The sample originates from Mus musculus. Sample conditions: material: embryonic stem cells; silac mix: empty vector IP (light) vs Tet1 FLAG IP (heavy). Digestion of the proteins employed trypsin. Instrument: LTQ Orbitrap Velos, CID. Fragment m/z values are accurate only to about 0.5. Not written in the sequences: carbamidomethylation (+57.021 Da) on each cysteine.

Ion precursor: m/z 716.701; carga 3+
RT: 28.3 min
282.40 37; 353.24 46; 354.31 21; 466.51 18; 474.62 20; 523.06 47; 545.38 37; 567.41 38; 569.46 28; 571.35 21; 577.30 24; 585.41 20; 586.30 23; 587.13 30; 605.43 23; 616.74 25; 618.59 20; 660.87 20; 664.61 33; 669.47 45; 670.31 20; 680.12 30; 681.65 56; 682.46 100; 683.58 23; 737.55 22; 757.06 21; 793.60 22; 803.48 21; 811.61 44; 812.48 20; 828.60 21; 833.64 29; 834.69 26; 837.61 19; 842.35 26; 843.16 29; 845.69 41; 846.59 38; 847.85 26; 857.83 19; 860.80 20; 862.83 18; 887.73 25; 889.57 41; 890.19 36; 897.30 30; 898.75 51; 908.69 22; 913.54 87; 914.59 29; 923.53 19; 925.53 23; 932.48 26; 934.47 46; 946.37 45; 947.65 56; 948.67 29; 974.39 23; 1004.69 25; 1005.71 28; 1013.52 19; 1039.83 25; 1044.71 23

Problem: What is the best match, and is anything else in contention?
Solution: AK[Label:13C(6)15N(2)]GEEQDFPVDLEDTIAPR[Label:13C(6)15N(4)]
Estimated probability: 99%
Lower-ranked matches: n/a

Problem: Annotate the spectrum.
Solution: 282.40 is y2, 353.24 is y3, 466.51 is y4, 567.41 is y5, 618.59 is y11^2+, 669.47 is b12^2+, 682.46 is y6, 683.58 is y6 isotope, 811.61 is y7, 812.48 is y7 isotope, 842.35 is b15^2+, 898.75 is b16^2+, 913.54 is b8, 914.59 is b8 isotope

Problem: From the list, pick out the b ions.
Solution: b8, b12, b15 and b16.